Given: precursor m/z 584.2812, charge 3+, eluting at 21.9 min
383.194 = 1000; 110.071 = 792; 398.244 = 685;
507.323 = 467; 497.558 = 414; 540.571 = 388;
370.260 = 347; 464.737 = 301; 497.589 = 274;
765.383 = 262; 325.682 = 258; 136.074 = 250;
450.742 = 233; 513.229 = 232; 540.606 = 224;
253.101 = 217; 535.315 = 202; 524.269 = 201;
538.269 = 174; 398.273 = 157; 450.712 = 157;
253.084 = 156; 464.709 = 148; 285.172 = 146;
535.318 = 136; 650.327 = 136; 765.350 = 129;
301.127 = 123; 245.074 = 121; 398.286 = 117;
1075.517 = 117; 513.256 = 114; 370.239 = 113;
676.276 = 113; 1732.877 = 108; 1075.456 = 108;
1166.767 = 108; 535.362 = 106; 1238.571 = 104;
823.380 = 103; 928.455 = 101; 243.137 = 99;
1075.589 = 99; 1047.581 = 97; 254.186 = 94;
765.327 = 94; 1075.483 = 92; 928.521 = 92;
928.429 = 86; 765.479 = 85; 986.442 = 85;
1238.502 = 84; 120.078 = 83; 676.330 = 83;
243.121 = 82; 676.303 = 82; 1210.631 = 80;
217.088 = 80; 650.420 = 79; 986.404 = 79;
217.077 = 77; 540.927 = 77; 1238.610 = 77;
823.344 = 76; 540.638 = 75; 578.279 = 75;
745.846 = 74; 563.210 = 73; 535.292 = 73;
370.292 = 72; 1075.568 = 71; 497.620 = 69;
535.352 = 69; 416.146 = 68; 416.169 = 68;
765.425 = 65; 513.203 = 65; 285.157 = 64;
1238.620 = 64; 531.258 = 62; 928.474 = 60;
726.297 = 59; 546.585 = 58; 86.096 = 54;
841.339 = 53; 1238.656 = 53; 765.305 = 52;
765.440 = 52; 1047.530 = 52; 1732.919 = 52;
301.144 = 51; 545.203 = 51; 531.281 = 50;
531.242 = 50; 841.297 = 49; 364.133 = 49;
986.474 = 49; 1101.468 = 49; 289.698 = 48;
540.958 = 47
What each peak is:
m/z 86.10: Imm-L/I
m/z 110.07: Imm-H
m/z 120.08: Imm-F
m/z 136.07: Imm-Y
m/z 243.14: y2-H2O
m/z 285.17: b2
m/z 325.68: b5²⁺
m/z 370.26: a3
m/z 383.19: b6²⁺
m/z 398.24: b3
m/z 464.71: b7²⁺
m/z 507.32: a4
m/z 513.23: y4
m/z 535.32: b4
m/z 538.27: b8²⁺
m/z 545.20: internal YHDE
m/z 578.28: p-H2O³⁺
m/z 650.33: b5
m/z 676.30: y5
m/z 745.85: b11²⁺
m/z 765.35: b6
m/z 823.34: y6
m/z 928.43: b7
m/z 986.44: y7
m/z 1075.48: b8
m/z 1101.47: y8
m/z 1238.57: b9
Proposed peptides: {"RQLHDDYFYHDEL": "firm"}
Mods: none
Molecular formula: C79H107N21O25
Precursor mass error: +26.9 ppm
Backbone bonds with an ion: 9 of 12
Neutral mass: 1749.822 Da
Residues whose order the peaks leave open: R1-Q2, H10-D11, E12-L13

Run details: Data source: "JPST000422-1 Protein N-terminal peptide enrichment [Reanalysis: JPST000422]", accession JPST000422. Development of CHAMP, a method enriching protein N-terminal peptides by TrypN digestion followed by strong cation exchange chromatography without chemical derivatization. These runs are gradient SCX fractions of TrypN-digested HEK293T cell lysate peptides, each analysed by nanoLC-MS/MS to map where N-terminal and internal peptides elute. Sample details: run type: fraction series; organism: Homo sapiens; strain: HEK293T; material: cells; extract: TrypN digest, SCX salt gradient fractionation; fraction: SCX fraction 38. Protein cleavage by trypsin. Tandem mass spectra were obtained on Orbitrap Fusion Lumos.